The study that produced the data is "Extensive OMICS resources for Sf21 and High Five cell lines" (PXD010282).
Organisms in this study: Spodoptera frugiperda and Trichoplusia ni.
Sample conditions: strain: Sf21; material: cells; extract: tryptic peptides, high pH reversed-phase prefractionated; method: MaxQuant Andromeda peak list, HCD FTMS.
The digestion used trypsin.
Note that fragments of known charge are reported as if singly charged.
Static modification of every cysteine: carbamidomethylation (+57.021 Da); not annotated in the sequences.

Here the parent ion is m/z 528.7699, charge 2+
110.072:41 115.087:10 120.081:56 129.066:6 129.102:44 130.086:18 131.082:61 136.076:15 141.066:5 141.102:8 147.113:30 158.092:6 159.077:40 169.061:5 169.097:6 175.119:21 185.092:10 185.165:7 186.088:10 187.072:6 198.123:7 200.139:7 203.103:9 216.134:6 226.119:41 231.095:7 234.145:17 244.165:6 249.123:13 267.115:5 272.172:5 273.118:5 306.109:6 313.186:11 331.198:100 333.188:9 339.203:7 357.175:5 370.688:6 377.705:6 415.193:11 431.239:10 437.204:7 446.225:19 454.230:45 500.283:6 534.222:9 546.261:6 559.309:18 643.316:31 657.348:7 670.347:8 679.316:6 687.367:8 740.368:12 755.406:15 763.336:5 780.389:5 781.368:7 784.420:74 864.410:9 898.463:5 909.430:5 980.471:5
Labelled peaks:
ion	m/z
y1 +K	147.11
y2 +S	234.15
y3 +P	331.20
y4 +D	446.23
y5 +I	559.31
y6 +Q	687.37
y7 +P	784.42
y8 +N	898.46
b2 +SA	159.08
b3 +N	273.12
y1-H2O	129.10
y1-NH3	130.09
y2-H2O	216.13
y3-H2O	313.19
y6-NH3	670.35
b2-H2O	141.07
a2	131.08
int AN-CO	158.09
int PS	185.09
int AN	186.09
int PQ-CO	198.12
int PQ	226.12
int PQI	339.20
int QID	357.18
int PQID	454.23
Shortlist:
1. SANPQIDPSK (prob. 0.99)
Modified residues: none | Calculated monoisotopic mass: 1055.5247 Da | Error: +0.5 ppm | Backbone bonds with an ion: 8 of 9 | Precursor neutral mass: 1055.525 Da